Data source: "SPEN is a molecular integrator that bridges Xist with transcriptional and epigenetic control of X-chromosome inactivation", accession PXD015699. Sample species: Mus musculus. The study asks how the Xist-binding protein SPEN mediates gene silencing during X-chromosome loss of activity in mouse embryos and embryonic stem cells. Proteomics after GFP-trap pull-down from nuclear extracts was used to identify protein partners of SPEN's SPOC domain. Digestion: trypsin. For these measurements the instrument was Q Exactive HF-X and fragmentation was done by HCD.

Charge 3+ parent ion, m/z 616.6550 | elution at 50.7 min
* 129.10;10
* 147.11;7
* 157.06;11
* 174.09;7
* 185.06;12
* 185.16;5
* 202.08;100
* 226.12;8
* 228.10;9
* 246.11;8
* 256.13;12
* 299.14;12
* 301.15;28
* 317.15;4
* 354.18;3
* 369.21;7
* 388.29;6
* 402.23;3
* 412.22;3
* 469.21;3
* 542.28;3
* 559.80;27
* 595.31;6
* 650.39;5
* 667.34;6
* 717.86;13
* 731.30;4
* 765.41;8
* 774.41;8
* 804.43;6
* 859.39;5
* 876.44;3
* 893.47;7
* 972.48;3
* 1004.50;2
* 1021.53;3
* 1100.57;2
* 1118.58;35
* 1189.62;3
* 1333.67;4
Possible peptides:
1. SNVLTGSAPQQDFDKLK (prob. 0.99)
Modified residues: none | Precursor mass error: +0.4 ppm | Bonds covered: 12 of 16
Peaks accounted for:
* 129.10;10 "y1-18"
* 147.11;7 "y1"
* 157.06;11 "unassigned"
* 174.09;7 "a2"
* 185.06;12 "b2-17"
* 185.16;5 "unassigned"
* 202.08;100 "b2"
* 226.12;8 "int PQ"
* 228.10;9 "int TGS-18"
* 246.11;8 "int TGS"
* 256.13;12 "int SAP"
* 299.14;12 "unassigned"
* 301.15;28 "b3"
* 317.15;4 "int TGSA"
* 354.18;3 "int PQQ"
* 369.21;7 "unassigned"
* 388.29;6 "y3"
* 402.23;3 "unassigned"
* 412.22;3 "unassigned"
* 469.21;3 "int PQQD"
* 542.28;3 "unassigned"
* 559.80;27 "y9(2+)"
* 595.31;6 "y10(2+)"
* 650.39;5 "y5"
* 667.34;6 "y12(2+)"
* 717.86;13 "y13(2+)"
* 731.30;4 "int PQQDFD"
* 765.41;8 "y6"
* 774.41;8 "y14(2+)"
* 804.43;6 "unassigned"
* 859.39;5 "unassigned"
* 876.44;3 "y7-17"
* 893.47;7 "y7"
* 972.48;3 "unassigned"
* 1004.50;2 "y8-17"
* 1021.53;3 "y8"
* 1100.57;2 "y9-18"
* 1118.58;35 "y9"
* 1189.62;3 "y10"
* 1333.67;4 "y12"